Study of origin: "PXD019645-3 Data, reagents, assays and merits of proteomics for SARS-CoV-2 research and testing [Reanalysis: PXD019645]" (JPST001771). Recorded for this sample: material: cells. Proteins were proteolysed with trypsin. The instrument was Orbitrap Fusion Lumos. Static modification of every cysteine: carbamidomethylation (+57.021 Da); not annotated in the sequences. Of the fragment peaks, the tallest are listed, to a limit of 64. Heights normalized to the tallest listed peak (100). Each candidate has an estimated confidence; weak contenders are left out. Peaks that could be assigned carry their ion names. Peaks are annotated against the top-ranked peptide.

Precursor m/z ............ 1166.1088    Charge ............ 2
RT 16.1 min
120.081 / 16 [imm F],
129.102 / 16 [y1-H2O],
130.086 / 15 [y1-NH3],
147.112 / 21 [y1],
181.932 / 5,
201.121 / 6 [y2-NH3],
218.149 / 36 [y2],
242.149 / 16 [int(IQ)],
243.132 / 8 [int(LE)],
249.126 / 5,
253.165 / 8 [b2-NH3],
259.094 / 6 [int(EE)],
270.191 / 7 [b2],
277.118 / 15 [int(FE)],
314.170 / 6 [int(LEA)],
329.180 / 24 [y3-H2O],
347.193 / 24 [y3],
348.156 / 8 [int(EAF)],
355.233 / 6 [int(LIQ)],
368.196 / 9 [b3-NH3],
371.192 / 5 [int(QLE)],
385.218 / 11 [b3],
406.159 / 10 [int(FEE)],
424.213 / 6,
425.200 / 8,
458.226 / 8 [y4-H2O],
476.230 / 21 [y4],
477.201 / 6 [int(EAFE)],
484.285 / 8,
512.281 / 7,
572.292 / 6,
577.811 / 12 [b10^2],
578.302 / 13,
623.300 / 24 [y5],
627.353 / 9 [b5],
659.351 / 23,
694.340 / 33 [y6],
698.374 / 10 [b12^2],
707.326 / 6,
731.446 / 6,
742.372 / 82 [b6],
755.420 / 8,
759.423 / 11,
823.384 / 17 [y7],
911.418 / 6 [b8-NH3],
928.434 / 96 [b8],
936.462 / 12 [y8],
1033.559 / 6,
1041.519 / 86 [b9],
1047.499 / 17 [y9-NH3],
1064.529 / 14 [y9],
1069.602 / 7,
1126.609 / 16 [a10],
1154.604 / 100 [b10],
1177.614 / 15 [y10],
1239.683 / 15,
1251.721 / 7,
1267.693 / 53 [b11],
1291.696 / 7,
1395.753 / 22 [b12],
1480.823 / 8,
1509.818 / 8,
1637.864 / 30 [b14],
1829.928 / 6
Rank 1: LRDLEDADLLIQLEAFEEAK
Probability: 99%
Modified residues: none | Elemental formula: C103H167N25O36 | Calculated mass: 2330.2006 Da | Precursor error: +1.1 ppm | Intensity explained: 85% | Bond coverage: 16 of 19 | Observed mass: 2330.203 Da | Order taken from the database: L1-R2, L4-E5, A7-D8